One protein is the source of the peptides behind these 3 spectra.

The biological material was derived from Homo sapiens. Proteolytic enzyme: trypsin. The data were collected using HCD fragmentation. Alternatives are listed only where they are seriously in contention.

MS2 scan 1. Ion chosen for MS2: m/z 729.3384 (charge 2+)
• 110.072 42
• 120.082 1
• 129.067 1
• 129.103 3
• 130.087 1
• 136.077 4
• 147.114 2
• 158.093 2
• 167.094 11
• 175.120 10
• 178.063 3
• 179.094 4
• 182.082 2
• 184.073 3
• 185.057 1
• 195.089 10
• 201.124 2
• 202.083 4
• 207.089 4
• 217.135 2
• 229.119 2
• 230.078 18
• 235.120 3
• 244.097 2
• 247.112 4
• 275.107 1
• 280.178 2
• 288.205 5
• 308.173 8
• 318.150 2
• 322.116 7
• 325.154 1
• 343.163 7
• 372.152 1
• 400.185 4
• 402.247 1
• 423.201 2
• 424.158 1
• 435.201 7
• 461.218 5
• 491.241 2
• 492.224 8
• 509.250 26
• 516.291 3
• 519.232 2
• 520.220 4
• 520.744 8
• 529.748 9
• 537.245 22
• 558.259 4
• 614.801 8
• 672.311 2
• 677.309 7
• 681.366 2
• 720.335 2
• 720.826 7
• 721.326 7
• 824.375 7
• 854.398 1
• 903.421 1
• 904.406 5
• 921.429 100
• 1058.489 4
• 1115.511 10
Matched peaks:
- 921.429: y7
- 110.072: H immonium
- 509.250: a5
- 537.245: b5
- 230.078: b2
- 167.094: int(GH-CO)
- 195.089: int(GH)
- 1115.511: y9
- 175.120: y1
- 529.748: y8++
- 308.173: int(LGH)
- 614.801: y10++
- 721.326: precursor-NH3++ M+1
- 720.826: precursor-NH3++
- 677.309: y5
- 343.163: b3
- 824.375: y6
- 461.218: y7++
- 288.205: y2
- 904.406: y7-NH3
- 558.259: y9++
- 520.220: b5-NH3
- 202.083: a2
- 1058.489: y8
- 400.185: b4
- 235.120: int(HP)
- 229.119: int(DL)
- 720.335: precursor-H2O++
- 201.124: int(DL-CO)
- 672.311: y11++
- 158.093: y1-NH3
- 423.201: int(DLGH)
- 519.232: b5-H2O
- 325.154: b3-H2O
- 120.082: F immonium
- 402.247: y3
Best hit: NDLGHPFC[Carbamidomethyl]N[Deamidated]NLR
Chance of being right: 0.90
Alternatives: NDLGHPFC[Carbamidomethyl]NN[Deamidated]LR (prob. 0.05)

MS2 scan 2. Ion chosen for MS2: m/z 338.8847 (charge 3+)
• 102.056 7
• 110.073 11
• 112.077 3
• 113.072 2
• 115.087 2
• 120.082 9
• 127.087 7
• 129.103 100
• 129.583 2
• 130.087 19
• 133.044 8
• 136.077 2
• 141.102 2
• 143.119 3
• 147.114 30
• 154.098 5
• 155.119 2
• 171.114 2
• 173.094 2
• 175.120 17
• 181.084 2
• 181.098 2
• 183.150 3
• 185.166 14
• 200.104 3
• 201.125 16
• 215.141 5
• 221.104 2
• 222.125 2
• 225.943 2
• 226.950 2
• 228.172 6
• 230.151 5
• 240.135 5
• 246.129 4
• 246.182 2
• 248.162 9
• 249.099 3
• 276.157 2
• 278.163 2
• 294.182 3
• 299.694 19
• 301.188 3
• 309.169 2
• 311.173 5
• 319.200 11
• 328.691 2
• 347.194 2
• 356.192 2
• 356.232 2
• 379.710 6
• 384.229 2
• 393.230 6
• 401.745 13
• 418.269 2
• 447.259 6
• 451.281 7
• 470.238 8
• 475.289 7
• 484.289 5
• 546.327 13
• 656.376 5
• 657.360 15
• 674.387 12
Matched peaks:
- 129.103: y1-H2O
- 147.114: y1
- 130.087: y1-NH3
- 201.125: y4-NH3++
- 657.360: y7-NH3
- 185.166: a2
- 401.745: y8++
- 546.327: y6
- 674.387: y7
- 319.200: y3
- 248.162: y2
- 475.289: y5
- 451.281: y9++
- 393.230: y8-NH3++
- 656.376: y7-H2O
- 230.151: y2-H2O
- 301.188: y3-H2O
- 418.269: y4
- 356.232: int(VKQ)
- 328.691: y7-H2O++
- 356.192: int(QAGV)
Best hit: IVKQAGVATK
Chance of being right: 0.99

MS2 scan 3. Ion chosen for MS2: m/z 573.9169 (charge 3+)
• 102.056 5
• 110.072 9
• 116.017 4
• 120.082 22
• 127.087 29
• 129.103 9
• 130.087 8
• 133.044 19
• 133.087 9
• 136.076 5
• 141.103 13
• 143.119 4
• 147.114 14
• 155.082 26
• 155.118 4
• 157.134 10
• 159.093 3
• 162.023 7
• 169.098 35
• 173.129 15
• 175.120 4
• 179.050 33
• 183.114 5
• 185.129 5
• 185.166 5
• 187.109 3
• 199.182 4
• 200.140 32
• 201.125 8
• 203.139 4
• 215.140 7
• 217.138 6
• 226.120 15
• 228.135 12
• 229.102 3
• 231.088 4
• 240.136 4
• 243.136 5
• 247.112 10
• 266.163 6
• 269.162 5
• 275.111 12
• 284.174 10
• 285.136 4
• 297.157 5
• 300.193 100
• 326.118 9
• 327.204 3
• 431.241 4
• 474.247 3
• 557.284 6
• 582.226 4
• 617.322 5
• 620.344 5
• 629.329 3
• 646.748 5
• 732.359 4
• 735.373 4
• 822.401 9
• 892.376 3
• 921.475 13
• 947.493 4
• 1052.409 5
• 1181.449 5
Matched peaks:
- 127.087: a2
- 155.082: b2
- 120.082: F immonium
- 133.044: C(cam) immonium
- 226.120: b3
- 147.114: y1
- 284.174: y2
- 129.103: y1-H2O
- 110.072: H immonium
- 130.087: y1-NH3
- 266.163: y2-H2O
- 269.162: a4
- 646.748: y9-H2O++
- 102.056: E immonium
- 297.157: b4
- 1181.449: y8
- 617.322: y4
- 1052.409: y7
- 582.226: y8-H2O++
- 732.359: y5
- 431.241: y3
- 240.136: int(PAA)
- 892.376: y6
- 159.093: W immonium
Best hit: GPAAIEEC[Carbamidomethyl]C[Carbamidomethyl]N[Deamidated]WFHK
Chance of being right: 0.99

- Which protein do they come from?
  Glycogen debranching enzyme (AGL, P35573).